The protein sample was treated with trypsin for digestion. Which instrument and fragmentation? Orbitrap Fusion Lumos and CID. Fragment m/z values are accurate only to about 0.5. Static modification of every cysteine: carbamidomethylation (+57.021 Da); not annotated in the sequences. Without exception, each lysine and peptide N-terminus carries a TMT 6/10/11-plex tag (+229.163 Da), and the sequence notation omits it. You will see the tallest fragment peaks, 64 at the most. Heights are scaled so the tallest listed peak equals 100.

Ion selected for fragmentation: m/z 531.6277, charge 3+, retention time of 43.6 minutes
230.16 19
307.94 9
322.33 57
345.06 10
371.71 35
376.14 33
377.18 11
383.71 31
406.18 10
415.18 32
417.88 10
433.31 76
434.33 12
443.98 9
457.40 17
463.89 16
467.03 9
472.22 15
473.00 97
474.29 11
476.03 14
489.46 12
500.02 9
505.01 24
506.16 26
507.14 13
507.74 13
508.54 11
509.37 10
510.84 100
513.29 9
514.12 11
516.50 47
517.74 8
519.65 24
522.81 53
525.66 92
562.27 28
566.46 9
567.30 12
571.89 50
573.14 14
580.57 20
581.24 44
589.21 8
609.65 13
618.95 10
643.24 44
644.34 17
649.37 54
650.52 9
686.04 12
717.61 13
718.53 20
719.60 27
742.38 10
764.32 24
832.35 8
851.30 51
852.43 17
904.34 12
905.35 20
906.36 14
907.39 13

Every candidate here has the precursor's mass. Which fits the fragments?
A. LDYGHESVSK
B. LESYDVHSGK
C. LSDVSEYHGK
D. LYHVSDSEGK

Answer: D

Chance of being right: 99%
What each peak is: 322.33 (b3++), 371.71 (b4++), 376.14 (y1), 377.18 (y1 isotope), 415.18 (b5++ or y2-H2O), 433.31 (y2), 434.33 (y2 isotope), 473.00 (b6++), 506.16 (b2), 516.50 (b7++), 525.66 (prec-H2O+++), 562.27 (y3), 571.89 (b8-H2O++), 581.24 (b8++), 643.24 (b3), 644.34 (b3 isotope), 649.37 (y4), 650.52 (y4 isotope), 742.38 (b4), 764.32 (y5), 851.30 (y6), 852.43 (y6 isotope)